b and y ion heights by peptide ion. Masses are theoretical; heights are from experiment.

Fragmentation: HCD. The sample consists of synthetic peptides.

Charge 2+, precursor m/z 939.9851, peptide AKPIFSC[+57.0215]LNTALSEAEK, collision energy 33
```
147.113   69 <y1>
200.139   65 <b2>
276.155   38 <y2>
347.193   67 <y3>
476.235   35 <y4>
563.267   100 <y5>
676.351   58 <y6>
747.388   48 <y7>
840.419   24 <y15++>
848.436   37 <y8>
904.467   13 <y16++>
962.479   71 <y9>
1075.563   36 <y10>
1235.594   29 <y11>
1322.626   51 <y12>
1469.694   55 <y13>
```

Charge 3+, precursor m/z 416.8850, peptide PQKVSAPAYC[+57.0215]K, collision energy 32
```
147.113   22 <y1>
226.119   39 <b2>
307.143   53 <y2>
319.652   100 <y5++>
354.214   20 <b3>
453.282   15 <b4>
470.207   44 <y3>
512.268   7 <y9++>
540.314   6 <b5>
541.244   63 <y4>
611.351   9 <b6>
638.297   82 <y5>
709.334   7 <y6>
796.366   6 <y7>
```

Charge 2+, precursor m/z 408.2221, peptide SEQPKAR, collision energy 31
```
175.119   28 <y1>
217.082   29 <b2>
246.156   9 <y2>
471.304   100 <y4>
599.362   31 <y5>
```

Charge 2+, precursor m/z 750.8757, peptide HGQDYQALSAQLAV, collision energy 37
```
118.086   8 <y1>
189.123   17 <y2>
195.088   10 <b2>
302.207   4 <y3>
323.146   5 <b3>
400.670   57 <b7++>
438.173   22 <b4>
457.212   12 <b8++>
500.728   19 <b9++>
536.246   2 <b10++>
601.237   26 <b5>
656.818   4 <b12++>
729.295   63 <b6>
800.332   100 <b7>
913.416   46 <b8>
1000.448   17 <b9>
1071.485   16 <b10>
1199.544   26 <b11>
```

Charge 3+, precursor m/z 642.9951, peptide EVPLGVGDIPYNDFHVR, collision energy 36
```
175.119   15 <y1>
229.118   8 <b2>
274.187   10 <y2>
279.661   3 <y4++>
326.171   3 <b3>
411.246   9 <y3>
475.728   4 <y7++>
524.254   37 <y8++>
558.315   26 <y4>
580.796   3 <y9++>
652.366   9 <b7>
673.342   13 <y5>
787.385   32 <y6>
950.448   28 <y7>
1047.501   100 <y8>
1160.585   8 <y9>
1332.633   9 <y11>
1488.723   5 <y13>
```

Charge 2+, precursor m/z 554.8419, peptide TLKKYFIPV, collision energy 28
```
118.086   1 <y1>
215.139   100 <y2>
328.223   2 <y3>
447.776   3 <y7++>
471.329   2 <b4>
496.302   2 <b8++>
634.392   2 <b5>
766.450   6 <y6>
781.461   6 <b6>
894.545   49 <y7>
```

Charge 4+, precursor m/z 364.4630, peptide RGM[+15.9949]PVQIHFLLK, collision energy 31
```
147.113   57 <y1>
181.086   47 <b3++>
214.130   95 <b2>
260.197   35 <y2>
329.208   7 <y5++>
361.165   100 <b3>
373.281   12 <y3>
399.218   7 <b10+++>
449.779   11 <y7++>
499.313   5 <y8++>
520.349   25 <y4>
621.357   12 <y10++>
657.408   23 <y5>
770.492   8 <y6>
898.551   8 <y7>
```

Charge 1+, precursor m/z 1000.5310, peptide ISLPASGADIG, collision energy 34
```
189.123   5 <y2>
201.123   31 <b2>
304.150   4 <y3>
314.207   7 <b3>
375.187   1 <y4>
432.209   1 <y5>
482.297   6 <b5>
519.241   11 <y6>
569.329   4 <b6>
590.278   2 <y7>
687.331   100 <y8>
697.388   11 <b8>
800.415   12 <y9>
812.415   14 <b9>
925.499   2 <b10>
```

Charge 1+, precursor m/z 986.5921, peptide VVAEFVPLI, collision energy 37
```
199.144   100 <b2>
245.186   29 <y2>
270.181   79 <b3>
342.239   46 <y3>
399.224   61 <b4>
441.307   7 <y4>
546.292   14 <b5>
```